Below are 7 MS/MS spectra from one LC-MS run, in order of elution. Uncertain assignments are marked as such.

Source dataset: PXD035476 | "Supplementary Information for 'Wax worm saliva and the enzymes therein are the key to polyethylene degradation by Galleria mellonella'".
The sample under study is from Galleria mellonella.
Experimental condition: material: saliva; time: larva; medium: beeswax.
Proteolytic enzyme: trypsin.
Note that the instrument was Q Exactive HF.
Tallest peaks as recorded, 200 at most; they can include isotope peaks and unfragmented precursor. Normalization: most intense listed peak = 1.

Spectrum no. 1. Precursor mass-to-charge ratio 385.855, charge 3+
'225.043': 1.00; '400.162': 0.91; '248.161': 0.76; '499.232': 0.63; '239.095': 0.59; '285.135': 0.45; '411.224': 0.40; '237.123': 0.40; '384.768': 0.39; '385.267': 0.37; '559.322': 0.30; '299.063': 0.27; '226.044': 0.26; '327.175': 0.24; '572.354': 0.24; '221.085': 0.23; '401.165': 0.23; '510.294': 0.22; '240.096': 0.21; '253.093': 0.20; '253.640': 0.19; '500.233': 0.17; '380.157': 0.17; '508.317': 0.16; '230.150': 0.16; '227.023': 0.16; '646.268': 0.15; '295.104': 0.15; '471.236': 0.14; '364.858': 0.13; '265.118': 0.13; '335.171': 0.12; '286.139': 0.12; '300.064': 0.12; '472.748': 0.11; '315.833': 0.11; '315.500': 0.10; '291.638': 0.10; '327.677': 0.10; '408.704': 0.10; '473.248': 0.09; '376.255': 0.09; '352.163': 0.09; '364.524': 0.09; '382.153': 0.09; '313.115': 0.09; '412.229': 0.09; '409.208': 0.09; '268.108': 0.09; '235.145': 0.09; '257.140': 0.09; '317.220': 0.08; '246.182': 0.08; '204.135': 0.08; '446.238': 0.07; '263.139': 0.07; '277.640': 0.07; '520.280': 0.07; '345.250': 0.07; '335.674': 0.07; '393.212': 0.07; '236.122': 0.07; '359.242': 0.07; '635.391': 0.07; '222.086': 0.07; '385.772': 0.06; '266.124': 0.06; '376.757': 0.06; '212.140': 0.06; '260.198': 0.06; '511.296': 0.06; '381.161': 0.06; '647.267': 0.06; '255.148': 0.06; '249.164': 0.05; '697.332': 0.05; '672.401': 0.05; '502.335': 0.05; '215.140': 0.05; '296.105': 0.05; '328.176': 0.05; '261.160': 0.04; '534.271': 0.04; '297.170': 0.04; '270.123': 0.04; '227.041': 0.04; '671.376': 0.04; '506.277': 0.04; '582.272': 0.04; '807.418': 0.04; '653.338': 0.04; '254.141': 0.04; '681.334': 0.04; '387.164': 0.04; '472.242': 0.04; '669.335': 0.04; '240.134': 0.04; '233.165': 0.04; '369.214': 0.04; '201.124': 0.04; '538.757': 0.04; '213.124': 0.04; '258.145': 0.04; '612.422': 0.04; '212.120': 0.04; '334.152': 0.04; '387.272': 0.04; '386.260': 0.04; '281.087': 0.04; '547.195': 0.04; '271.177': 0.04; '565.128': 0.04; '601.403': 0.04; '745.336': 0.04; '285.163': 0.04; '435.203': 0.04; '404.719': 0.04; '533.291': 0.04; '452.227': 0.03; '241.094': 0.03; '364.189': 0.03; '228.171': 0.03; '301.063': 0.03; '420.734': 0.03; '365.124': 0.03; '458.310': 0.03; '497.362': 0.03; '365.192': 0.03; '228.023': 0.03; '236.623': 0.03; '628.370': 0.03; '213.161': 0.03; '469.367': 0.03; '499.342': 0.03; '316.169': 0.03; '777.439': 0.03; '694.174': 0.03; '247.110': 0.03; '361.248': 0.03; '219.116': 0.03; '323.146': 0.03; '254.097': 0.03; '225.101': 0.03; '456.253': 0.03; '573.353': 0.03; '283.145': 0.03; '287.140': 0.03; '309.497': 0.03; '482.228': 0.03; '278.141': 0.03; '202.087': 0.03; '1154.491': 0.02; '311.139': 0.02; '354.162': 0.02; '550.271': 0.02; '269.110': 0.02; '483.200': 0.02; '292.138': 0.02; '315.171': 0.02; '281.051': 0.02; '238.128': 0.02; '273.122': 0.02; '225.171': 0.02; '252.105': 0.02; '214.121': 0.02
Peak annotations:
y2 +TK 248.161
y3 +Y 411.224
y4 +V 510.294
b2 +FH 285.135
b3 +D 400.162
b4 +V 499.232
b5 +M[Oxidation] 646.268
b6 +V 745.336
y2-H2O 230.150
y3-H2O 393.212
b3-H2O 382.153
b5-CH4SO 582.272
b6-CH4SO 681.334
a2 257.140
a4 471.236
precursor-CH4SO+++ 364.524
internal HDV 352.163
internal VYT 364.189
y2 iso1 249.164
b2 iso1 286.139
b2 iso2 287.140
b3 iso1 401.165
y3 iso1 412.229
a4 iso1 472.242
b4 iso1 500.233
y4 iso1 511.296
b5 iso1 647.267
Peptide call: FHDVM[Oxidation]VYTK
P(correct): 99%

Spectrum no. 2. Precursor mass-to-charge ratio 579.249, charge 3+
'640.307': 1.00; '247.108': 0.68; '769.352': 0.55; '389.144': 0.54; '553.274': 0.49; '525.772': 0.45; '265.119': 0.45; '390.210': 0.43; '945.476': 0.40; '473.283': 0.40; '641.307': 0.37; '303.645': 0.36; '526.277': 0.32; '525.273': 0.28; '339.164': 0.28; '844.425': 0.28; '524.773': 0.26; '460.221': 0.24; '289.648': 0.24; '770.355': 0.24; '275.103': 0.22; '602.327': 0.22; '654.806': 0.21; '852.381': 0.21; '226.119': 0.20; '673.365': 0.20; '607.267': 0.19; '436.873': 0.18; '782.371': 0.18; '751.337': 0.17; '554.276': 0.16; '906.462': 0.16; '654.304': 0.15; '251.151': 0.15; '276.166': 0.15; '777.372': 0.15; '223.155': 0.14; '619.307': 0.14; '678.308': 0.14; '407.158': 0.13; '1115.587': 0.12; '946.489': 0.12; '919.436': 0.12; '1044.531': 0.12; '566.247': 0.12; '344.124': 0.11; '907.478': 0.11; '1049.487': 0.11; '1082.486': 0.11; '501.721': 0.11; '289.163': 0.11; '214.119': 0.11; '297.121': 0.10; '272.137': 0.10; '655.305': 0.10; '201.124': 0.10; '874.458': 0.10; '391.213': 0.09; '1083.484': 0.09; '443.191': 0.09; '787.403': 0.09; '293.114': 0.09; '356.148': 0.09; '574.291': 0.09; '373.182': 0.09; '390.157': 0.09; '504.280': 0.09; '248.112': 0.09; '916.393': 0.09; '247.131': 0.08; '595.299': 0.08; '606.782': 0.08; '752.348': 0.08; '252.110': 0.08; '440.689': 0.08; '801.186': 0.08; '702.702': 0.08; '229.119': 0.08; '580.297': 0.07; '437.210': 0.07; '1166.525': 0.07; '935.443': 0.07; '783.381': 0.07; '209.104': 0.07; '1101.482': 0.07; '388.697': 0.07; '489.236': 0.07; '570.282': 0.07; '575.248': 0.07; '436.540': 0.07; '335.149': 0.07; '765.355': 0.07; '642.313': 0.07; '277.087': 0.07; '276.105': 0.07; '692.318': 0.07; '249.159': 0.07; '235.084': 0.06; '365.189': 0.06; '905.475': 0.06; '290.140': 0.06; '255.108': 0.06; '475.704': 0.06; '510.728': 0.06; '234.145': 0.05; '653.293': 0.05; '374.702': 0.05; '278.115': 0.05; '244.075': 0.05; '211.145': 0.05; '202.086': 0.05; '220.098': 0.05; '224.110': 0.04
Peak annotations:
y2 +NR 289.163
y3 +T 390.210
y4 +Y 553.274
y5 +S 640.307
y6 +E 769.352
y7 +M[Oxidation] 916.393
b2 +EY 293.114
b3 +N 407.158
y2-NH3 272.137
y3-NH3 373.182
y6-H2O 751.337
b2-H2O 275.103
b3-H2O 389.144
a2 265.119
b2-H2O iso1 276.105
y3 iso1 391.213
y4 iso1 554.276
y5 iso1 641.307
y5 iso2 642.313
y6 iso1 770.355
Peptide call: EYNVEANM[Oxidation]ESYTNR
P(correct): 99%

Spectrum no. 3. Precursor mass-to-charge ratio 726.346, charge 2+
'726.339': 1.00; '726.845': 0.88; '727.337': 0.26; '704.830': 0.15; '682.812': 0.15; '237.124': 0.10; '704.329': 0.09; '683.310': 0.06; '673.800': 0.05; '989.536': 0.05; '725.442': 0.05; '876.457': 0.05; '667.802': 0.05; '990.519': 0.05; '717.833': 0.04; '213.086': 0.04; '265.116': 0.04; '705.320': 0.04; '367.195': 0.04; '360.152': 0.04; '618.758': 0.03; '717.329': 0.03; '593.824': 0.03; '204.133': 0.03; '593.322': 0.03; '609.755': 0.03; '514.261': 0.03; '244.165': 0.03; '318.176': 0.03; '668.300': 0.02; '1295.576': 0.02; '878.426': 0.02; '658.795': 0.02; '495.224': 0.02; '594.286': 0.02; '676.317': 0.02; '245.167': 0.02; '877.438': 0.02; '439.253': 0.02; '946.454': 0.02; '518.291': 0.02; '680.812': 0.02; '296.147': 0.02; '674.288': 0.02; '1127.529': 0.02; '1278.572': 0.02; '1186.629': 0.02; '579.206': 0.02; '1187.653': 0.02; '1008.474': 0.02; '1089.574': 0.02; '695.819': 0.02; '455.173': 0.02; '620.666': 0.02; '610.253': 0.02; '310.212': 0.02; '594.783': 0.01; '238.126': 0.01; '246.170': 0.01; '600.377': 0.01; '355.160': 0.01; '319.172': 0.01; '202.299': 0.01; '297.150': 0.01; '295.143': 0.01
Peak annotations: none made
Peptide call: no peptide assigned

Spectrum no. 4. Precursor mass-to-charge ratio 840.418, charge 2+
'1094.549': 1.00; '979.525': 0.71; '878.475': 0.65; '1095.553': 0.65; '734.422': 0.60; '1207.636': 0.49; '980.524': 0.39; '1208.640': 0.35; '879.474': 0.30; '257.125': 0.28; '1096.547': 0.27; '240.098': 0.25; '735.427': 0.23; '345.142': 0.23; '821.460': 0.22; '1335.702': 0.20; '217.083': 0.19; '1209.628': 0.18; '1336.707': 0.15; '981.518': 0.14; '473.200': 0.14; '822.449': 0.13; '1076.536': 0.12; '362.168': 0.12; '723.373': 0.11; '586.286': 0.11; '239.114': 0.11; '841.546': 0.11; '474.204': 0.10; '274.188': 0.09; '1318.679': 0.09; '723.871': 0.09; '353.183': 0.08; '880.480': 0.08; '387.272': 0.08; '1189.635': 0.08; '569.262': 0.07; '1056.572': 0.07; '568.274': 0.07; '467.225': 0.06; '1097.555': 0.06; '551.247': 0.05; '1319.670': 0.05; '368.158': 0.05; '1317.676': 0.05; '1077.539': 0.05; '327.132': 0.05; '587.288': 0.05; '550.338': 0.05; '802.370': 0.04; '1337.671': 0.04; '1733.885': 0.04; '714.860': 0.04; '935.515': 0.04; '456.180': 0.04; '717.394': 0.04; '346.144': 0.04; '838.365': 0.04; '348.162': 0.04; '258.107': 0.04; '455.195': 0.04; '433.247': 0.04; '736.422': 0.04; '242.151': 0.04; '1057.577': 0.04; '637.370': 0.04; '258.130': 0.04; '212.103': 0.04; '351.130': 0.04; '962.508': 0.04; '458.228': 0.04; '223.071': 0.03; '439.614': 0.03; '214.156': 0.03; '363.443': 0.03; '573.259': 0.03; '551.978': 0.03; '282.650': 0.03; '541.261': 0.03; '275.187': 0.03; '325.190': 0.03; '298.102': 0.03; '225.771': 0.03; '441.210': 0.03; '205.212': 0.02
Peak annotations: none made
Peptide call: unidentified

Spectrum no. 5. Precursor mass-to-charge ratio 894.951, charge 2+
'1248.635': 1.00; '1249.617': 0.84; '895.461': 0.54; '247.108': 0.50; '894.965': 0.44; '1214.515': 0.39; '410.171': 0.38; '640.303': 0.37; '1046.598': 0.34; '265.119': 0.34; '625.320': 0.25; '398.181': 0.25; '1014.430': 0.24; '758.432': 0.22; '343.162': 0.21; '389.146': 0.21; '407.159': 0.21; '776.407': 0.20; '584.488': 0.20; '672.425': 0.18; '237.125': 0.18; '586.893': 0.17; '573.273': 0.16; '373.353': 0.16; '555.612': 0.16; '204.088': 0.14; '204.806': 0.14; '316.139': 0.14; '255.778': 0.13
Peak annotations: none made
Peptide call: unidentified

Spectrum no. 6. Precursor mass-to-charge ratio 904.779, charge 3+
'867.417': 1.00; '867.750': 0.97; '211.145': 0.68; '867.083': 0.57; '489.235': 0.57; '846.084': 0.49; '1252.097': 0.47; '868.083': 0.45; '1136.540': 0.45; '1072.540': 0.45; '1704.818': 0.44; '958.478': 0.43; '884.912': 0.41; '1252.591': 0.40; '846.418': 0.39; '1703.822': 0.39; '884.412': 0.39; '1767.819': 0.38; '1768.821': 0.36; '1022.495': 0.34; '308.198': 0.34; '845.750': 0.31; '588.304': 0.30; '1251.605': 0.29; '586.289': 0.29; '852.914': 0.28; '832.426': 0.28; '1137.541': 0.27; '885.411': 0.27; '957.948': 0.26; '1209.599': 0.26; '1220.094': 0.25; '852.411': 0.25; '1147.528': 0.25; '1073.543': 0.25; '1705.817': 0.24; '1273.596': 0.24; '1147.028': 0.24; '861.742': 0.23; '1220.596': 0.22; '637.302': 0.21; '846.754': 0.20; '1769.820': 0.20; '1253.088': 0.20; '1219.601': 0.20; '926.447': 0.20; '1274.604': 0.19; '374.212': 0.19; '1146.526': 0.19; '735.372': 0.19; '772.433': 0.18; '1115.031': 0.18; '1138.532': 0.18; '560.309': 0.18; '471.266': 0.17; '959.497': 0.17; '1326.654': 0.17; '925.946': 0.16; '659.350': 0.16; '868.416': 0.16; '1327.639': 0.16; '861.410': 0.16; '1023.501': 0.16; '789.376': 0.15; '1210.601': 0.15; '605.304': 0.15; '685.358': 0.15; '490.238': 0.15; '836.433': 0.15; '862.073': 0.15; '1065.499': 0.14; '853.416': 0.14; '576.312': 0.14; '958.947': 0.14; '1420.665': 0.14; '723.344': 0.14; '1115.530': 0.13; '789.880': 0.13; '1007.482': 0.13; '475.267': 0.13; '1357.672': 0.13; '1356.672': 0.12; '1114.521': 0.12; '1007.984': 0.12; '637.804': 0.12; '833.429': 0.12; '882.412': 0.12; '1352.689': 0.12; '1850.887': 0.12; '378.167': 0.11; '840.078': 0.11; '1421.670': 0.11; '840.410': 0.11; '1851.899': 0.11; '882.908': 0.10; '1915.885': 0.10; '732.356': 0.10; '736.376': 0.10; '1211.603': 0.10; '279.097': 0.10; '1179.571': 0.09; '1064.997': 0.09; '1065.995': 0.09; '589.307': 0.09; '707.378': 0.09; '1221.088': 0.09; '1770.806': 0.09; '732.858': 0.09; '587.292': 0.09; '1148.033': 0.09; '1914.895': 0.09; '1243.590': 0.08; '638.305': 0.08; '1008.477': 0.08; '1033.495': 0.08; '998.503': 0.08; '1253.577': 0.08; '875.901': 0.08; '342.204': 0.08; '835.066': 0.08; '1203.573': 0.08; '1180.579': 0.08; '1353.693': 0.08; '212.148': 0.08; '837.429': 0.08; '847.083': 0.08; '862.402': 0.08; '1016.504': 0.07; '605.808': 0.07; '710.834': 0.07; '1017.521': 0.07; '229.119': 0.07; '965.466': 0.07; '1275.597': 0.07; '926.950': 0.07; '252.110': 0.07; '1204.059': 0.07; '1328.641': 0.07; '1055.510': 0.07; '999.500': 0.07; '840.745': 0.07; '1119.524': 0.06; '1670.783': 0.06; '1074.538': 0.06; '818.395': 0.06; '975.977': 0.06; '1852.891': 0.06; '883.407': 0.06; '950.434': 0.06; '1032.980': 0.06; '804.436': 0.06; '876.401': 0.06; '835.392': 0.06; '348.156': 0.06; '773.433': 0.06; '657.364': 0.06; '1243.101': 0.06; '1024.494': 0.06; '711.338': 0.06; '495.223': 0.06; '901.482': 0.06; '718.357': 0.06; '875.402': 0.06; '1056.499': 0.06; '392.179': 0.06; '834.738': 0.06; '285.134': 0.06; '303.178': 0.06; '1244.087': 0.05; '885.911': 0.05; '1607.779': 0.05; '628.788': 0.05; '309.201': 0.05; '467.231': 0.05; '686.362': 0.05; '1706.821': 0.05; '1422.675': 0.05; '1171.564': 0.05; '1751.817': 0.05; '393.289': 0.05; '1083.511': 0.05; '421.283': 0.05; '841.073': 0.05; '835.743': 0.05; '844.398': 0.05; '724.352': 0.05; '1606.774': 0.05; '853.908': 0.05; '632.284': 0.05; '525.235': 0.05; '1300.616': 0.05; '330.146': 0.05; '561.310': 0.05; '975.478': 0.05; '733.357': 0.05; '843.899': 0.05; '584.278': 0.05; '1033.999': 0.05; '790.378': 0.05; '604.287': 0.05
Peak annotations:
y2 +QR 303.178
y3 +A 374.212
y4 +T 475.267
y5 +T 576.312
y6 +M[Oxidation] 723.344
y7 +I 836.433
y8 +E 965.466
y9 +G 1022.495
y10 +N 1136.540
y11 +H 1273.596
y11++ 637.302
y12 +F 1420.665
y12++ 710.834
y14 +SY 1670.783
y15 +P 1767.819
y15++ 884.412
y16 +F 1914.895
y16++ 957.948
y17++ +V 1007.482
y18++ +D 1064.997
y19++ +Y 1146.526
y21++ +PI 1251.605
y21+++ 834.738
y22+++ +P 867.083
b2 +IP 211.145
b3 +P 308.198
b4 +I 421.283
b19++ 1119.524
y6-CH4SO 659.350
y7-CH4SO 772.433
y8-CH4SO 901.482
y10-CH4SO 1072.540
y11-CH4SO 1209.599
y11-CH4SO++ 605.304
y11-NH3++ 628.788
y14-CH4SO 1606.774
y15-CH4SO 1703.822
y15-CH4SO++ 852.411
y15-H2O++ 875.402
y15-NH3++ 875.901
y16-CH4SO 1850.887
y16-CH4SO++ 925.946
y17-CH4SO++ 975.478
y19-CH4SO++ 1114.521
y21-CH4SO++ 1219.601
a4 393.289
precursor++ 1356.672
internal PSY-H2O 330.146
internal PSY 348.156
internal YDV 378.167
internal PIYD 489.235
internal FPSY 495.223
internal YDVF 525.235
internal PPIYD 586.289
internal PIYDV 588.304
internal PSYFH 632.284
internal PPIYDV 685.358
internal PIYDVF 735.372
b2 iso1 212.148
b3 iso1 309.201
internal PIYD iso1 490.238
internal PPIYD iso1 587.292
internal PIYDV iso1 589.307
y11-CH4SO++ iso1 605.808
y11++ iso1 637.804
y11++ iso2 638.305
internal PPIYDV iso1 686.362
y12++ iso1 711.338
y6 iso1 724.352
internal PIYDVF iso1 736.376
y7-CH4SO iso1 773.433
y21+++ iso1 835.066
y7 iso1 837.429
y15-CH4SO++ iso1 852.914
y15-CH4SO++ iso2 853.416
y22+++ iso1 867.417
y22+++ iso2 867.750
y22+++ iso3 868.083
y15-NH3++ iso1 876.401
y15++ iso1 884.912
y15++ iso2 885.411
y15++ iso3 885.911
y16-CH4SO++ iso1 926.447
y16-CH4SO++ iso2 926.950
y17-CH4SO++ iso1 975.977
y17++ iso1 1007.984
y17++ iso2 1008.477
y9 iso1 1023.501
y18++ iso1 1065.499
y18++ iso2 1065.995
y10-CH4SO iso1 1073.543
y10-CH4SO iso2 1074.538
y19-CH4SO++ iso1 1115.031
y19-CH4SO++ iso2 1115.530
y10 iso1 1137.541
y19++ iso1 1147.028
y19++ iso2 1147.528
y19++ iso3 1148.033
y11-CH4SO iso1 1210.601
y11-CH4SO iso2 1211.603
y21-CH4SO++ iso1 1220.094
y21-CH4SO++ iso2 1220.596
y21-CH4SO++ iso3 1221.088
y21++ iso1 1252.097
y21++ iso2 1252.591
y21++ iso3 1253.088
y11 iso1 1274.604
y11 iso2 1275.597
y12 iso1 1421.670
y12 iso2 1422.675
y14-CH4SO iso1 1607.779
y15-CH4SO iso1 1704.818
y15-CH4SO iso2 1705.817
y15-CH4SO iso3 1706.821
y15 iso1 1768.821
y15 iso2 1769.820
y16-CH4SO iso1 1851.899
y16-CH4SO iso2 1852.891
y16 iso1 1915.885
Peptide call: IPPIYDVFPSYFHNGEIM[Oxidation]TTAQR
P(correct): 99%

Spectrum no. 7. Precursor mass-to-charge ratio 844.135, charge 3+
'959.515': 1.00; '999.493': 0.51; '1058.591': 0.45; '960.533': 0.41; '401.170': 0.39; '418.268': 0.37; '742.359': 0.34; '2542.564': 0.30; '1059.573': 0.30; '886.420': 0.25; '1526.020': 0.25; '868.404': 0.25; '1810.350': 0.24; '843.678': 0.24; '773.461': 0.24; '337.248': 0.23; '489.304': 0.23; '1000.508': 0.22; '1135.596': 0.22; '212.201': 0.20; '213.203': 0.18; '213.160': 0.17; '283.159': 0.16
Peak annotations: none made
Peptide call: no reliable match